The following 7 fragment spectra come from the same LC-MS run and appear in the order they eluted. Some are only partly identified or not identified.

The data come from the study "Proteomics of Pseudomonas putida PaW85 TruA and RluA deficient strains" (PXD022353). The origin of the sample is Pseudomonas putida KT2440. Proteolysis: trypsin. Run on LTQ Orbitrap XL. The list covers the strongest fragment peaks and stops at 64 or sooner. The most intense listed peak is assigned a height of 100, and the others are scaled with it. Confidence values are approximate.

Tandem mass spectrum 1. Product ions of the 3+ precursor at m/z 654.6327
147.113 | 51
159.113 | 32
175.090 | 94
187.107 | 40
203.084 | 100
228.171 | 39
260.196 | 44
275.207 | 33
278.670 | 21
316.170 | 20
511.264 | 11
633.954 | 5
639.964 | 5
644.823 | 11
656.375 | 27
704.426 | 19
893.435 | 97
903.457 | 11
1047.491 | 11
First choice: no reliable match

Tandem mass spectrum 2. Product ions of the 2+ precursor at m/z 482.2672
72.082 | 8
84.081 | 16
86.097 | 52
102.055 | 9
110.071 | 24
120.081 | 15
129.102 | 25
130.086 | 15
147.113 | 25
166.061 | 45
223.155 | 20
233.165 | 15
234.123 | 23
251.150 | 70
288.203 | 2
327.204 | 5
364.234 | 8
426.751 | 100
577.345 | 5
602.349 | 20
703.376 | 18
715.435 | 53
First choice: unknown

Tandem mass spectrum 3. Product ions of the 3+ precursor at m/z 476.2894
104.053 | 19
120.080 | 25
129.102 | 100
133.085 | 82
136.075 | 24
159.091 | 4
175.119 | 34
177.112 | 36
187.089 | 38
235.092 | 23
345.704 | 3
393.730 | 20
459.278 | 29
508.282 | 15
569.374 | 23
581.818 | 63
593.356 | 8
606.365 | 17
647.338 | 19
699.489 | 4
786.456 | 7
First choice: unknown

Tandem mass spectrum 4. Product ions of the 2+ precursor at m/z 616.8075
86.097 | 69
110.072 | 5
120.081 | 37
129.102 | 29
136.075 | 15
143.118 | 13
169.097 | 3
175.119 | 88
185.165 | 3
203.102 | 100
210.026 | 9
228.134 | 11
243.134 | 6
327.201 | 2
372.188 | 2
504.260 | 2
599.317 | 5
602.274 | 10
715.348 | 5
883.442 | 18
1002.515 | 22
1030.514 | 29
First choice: RLGC[+57.0215]DIPAFPS, probability 80%
Marked peaks:
ion	m/z
y_2+	203.102
b_5+	602.274
b_6+	715.348
b_8+	883.442
b_9+	1030.514
a_9+	1002.515
internal PA	169.097
imm(L/I)	86.097
imm(F)	120.081

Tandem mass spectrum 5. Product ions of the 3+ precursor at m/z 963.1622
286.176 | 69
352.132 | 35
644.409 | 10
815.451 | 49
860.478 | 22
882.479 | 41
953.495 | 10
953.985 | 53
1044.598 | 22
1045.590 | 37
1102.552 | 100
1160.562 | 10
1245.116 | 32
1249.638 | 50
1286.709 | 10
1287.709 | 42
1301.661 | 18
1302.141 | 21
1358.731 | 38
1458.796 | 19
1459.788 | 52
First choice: TAILGIDGKGEYATTFFGYGENGKIHK, probability 60%
Marked peaks:
ion	m/z
y_8+	882.479
y_10+	1102.552
y_11+	1249.638
y_23++	1245.116
y_24++	1301.661
b_3+	286.176
Further peaks fit a co-eluting peptide: YMGLTANQAITDIKLDR (2+), giving b_3+ 352.132, y_5+ 644.409, y_11+ 1286.709, y_13+ 1458.796

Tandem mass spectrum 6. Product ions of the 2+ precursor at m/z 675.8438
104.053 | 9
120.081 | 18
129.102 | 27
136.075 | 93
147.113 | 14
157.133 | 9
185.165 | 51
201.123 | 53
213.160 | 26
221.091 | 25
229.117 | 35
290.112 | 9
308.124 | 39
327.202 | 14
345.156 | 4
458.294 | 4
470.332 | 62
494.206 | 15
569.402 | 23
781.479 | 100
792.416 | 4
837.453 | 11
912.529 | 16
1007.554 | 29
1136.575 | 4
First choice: YGSMMPDVPLLK, probability 98%
Marked peaks:
ion	m/z
y_1+	147.113
y_4+	470.332
y_5+	569.402
y_7+	781.479
y_8+	912.529
b_2+	221.091
b_3+	308.124
y_1-H2O+	129.102
b_3-H2O+	290.112
imm(M)	104.053
imm(Y)	136.075

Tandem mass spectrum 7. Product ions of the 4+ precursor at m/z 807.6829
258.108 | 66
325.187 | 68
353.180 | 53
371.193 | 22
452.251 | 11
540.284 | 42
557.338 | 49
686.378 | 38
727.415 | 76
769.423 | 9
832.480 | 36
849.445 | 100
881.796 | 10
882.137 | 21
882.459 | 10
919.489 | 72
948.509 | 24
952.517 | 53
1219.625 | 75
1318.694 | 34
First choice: not identified